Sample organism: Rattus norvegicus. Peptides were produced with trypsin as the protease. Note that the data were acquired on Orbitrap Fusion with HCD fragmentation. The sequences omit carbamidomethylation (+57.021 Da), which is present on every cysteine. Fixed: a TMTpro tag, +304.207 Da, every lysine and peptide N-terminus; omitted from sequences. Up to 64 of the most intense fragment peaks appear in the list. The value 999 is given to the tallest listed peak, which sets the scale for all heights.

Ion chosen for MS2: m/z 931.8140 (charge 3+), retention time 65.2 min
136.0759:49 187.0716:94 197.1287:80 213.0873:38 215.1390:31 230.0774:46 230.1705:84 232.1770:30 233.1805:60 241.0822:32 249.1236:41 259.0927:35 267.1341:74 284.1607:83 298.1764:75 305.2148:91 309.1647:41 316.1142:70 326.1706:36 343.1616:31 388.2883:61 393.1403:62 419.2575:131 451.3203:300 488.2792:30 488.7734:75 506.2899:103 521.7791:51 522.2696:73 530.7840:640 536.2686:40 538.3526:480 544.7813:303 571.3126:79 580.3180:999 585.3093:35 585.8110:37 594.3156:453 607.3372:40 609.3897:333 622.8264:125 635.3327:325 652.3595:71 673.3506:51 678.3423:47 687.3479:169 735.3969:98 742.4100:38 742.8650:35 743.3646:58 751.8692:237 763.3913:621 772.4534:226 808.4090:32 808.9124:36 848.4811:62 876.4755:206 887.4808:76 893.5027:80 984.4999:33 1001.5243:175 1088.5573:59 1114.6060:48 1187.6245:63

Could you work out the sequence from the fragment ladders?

Precursor at m/z 931.8140 and 3+, hence neutral mass 2792.420 Da.

y ladder as read from the C-terminus, with water plus a proton (19.018) as the base:
y1 451.3203: +432.3025 = K(+304.21)
y2 538.3526: +87.0323 = S
y3 609.3897: +71.0371 = A
y4 772.4534: +163.0637 = Y
y5 887.4808: +115.0274 = D
y6 1001.5243: +114.0435 = N
y7 1114.6060: +113.0817 = L/I
From the last y ion to the whole peptide (MH+): 1678.82 = residues left unassigned

b series from the N-terminal end, starting value H+ (1.007):
b1 419.2575: +418.2502 = N with the terminal +304.21
b2 506.2899: +87.0324 = S
b3 635.3327: +129.0428 = E
b4 763.3913: +128.0586 = Q
b5 876.4755: +113.0842 = L/I

Between the cleavages of b 876.4755 and y 1114.6060, by the precursor mass: 803.35 = residues left unassigned

What the steps support is NSEQL(803.35 Da)LNDYASK; they leave the rest open. L = Leu or Ile.

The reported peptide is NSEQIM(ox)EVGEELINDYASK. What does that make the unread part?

Gap 803.35 -> M(ox)EVGEEL (803.337)
The whole peptide comes to 2792.404 Da, against 2792.420 measured.

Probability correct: 99%
Fragment ions:
y1 +K 451.3203
y2 +S 538.3526
y3 +A 609.3897
y4 +Y 772.4534
y5 +D 887.4808
y6 +N 1001.5243
y7 +I 1114.6060
b1 +N 419.2575
b2 +S 506.2899
b3 +E 635.3327
b4 +Q 763.3913
b5 +I 876.4755
y6-NH3 984.4999
b2-H2O 488.2792
b7-CH4SO 1088.5573
b8-CH4SO 1187.6245
a3 607.3372
a4 735.3969
a5 848.4811
int(GEE) 316.1142
int(IND) 343.1616
int(NDY) 393.1403
imm(Y) 136.0759
tag ion 305.2148